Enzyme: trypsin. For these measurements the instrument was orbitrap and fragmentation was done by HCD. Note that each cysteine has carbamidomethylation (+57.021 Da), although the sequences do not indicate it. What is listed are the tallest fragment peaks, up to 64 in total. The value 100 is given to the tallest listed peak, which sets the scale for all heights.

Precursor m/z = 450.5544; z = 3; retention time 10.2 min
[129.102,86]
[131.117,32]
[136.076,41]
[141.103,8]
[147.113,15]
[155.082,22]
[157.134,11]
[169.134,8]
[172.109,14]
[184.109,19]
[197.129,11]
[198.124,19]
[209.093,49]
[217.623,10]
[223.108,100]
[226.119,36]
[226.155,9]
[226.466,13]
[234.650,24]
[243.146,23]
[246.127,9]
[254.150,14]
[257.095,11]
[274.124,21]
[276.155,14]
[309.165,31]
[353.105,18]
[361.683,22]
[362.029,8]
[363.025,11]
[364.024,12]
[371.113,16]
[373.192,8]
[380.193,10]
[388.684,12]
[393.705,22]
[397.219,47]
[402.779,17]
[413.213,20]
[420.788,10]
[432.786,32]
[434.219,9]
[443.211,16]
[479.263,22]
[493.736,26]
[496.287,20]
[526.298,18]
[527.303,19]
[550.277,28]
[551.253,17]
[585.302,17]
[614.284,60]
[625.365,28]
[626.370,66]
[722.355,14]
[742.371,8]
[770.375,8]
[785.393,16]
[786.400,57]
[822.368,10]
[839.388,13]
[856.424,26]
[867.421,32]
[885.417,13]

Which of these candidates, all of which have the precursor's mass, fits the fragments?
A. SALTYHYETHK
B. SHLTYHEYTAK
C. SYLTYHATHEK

SYLTYHATHEK, listed as C.

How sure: 99%
Peak assignments: 129.102: y1-H2O | 136.076: Y immonium | 147.113: y1 | 223.108: a2 | 276.155: y2 | 361.683: y6^2+ | 413.213: y3 | 443.211: y7^2+ | 493.736: y8^2+ | 550.277: y9^2+ | 585.302: y5 | 722.355: y6 | 867.421: y7-H2O | 885.417: y7
Further peaks fit a co-eluting peptide: LCVLHEK (2+), giving 373.192: b3 | 526.298: y4 | 625.365: y5 | 785.393: y6